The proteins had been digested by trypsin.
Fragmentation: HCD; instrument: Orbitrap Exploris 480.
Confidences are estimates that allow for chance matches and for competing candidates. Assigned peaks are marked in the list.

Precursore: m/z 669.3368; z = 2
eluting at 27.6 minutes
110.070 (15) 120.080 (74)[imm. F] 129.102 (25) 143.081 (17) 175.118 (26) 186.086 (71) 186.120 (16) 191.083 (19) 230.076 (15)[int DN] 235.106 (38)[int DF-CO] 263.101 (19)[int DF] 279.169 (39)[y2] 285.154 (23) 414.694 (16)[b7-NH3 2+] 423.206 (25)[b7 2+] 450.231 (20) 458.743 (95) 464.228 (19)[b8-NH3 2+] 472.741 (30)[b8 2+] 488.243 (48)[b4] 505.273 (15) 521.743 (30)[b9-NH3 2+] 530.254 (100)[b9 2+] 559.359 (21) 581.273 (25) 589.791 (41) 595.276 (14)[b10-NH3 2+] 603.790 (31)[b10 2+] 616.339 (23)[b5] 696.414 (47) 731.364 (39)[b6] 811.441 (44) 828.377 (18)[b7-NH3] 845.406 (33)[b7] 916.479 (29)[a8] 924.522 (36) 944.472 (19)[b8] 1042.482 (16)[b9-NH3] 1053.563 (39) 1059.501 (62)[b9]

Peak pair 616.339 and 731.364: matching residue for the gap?
A gap of 115.025 fits aspartate (D), residue mass 115.027.

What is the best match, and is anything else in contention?
1. RTTEKDNVDFI - 99%
Apparently also in the isolation window: ANVELDHATLVR [z=2] - 175.118 = y1; 186.086 = b2; 285.154 = b3; 696.414 = y6; 811.441 = y7; 924.522 = y8; 1053.563 = y9